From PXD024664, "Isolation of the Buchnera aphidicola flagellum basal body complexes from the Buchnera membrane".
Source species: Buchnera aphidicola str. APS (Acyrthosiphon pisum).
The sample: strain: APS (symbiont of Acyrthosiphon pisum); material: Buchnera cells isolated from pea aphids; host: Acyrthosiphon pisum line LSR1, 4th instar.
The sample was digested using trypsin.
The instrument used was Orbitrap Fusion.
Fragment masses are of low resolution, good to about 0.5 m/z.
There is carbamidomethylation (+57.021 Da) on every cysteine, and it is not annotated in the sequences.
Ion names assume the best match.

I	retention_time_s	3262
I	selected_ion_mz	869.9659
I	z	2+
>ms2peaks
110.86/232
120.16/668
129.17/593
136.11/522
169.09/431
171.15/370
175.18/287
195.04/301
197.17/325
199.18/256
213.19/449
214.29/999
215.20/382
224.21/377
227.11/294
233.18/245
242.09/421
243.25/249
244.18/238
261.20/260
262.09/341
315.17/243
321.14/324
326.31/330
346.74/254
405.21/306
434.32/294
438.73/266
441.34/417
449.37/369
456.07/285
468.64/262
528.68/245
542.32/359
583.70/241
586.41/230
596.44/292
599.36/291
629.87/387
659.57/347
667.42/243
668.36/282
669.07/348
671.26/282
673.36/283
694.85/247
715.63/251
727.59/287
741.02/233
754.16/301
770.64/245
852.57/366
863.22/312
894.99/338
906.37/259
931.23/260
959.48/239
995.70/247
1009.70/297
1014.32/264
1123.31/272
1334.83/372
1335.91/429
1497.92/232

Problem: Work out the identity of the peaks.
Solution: {"120.16": "Imm-F", "129.17": "y1-H2O", "136.11": "Imm-Y", "214.29": "a2", "224.21": "b2-H2O", "242.09": "b2", "321.14": "y3", "405.21": "b3", "434.32": "y4", "599.36": "b5-H2O", "668.36": "y12++", "1009.70": "y9", "1334.83": "y12", "1497.92": "y13"}

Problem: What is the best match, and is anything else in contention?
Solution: QIYPDLDSIFLLSSK (confidence 99%)

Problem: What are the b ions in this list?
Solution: b2 and b3.

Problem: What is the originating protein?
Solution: Phosphopantetheine adenylyltransferase (coaD, P57643), residues 109 to 123.